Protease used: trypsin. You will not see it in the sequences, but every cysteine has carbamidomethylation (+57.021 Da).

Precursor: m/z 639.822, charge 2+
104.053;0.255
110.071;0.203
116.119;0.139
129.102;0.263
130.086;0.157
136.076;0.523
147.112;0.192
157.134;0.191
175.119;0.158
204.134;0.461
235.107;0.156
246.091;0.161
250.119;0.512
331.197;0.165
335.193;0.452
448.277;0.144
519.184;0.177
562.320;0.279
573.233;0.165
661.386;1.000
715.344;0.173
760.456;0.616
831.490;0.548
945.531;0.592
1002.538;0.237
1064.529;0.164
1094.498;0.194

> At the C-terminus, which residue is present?
Residue: lysine (K).

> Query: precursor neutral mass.
1277.629 Da; that is (m/z − 1.00728) times 2.

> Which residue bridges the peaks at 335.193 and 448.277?
The spacing of 113.084 matches leucine or isoleucine (L/I), whose residue mass is 113.084.

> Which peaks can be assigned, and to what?
ion	m/z
y1	147.112
y3	335.193
y4	448.277
y5	562.320
y6	661.386
y6 2+	331.197
y7	760.456
y8	831.490
y9	945.531
b5	519.184
y1-H2O	129.102
y1-NH3	130.086
int MN	246.091
imm. M	104.053

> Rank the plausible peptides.
1) DSMNAVVNISTK (99%)

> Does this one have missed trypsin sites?
None present.